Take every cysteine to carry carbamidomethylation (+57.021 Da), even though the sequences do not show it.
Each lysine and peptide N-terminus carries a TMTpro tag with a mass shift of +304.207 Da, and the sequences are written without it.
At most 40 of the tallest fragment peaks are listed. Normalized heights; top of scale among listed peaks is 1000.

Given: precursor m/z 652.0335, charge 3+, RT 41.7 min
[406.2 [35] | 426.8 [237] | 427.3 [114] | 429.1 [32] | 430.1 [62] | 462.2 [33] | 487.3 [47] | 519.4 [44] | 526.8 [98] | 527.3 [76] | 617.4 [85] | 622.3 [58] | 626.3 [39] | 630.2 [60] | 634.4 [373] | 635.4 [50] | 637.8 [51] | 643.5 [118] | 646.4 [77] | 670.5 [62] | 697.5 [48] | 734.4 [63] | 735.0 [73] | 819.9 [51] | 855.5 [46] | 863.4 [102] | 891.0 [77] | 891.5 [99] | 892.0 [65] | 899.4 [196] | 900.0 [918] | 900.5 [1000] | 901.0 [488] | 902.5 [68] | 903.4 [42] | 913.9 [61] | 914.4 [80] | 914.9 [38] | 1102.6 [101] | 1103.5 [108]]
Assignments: 487.3 y5, 902.5 y9, 1102.6 y11 +AE, 426.8 b2^2 +KD, 526.8 b4^2 +AE, 734.4 b8^2, 903.4 y9 13C
Best candidate: KDAEGTQEVAAAR, probable
Mods: only the fixed ones
Theoretical neutral mass: 1953.0776 Da
Share of listed intensity explained: 12%
Backbone bonds with an ion: 3 of 12
Order not shown by the fragments: K1-D2, A3-E4, G5-E8, V9-R13

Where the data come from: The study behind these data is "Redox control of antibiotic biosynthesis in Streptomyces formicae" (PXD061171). The origin of the sample is Streptomyces formicae. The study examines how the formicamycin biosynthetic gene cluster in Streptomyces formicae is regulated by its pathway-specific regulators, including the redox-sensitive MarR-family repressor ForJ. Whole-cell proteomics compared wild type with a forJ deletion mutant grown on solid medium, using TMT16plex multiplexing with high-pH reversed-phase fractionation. The protein sample was treated with trypsin for digestion. Fragmentation by CID; spectra measured on Orbitrap Eclipse. Fragment masses are of low resolution, good to about 0.5 m/z.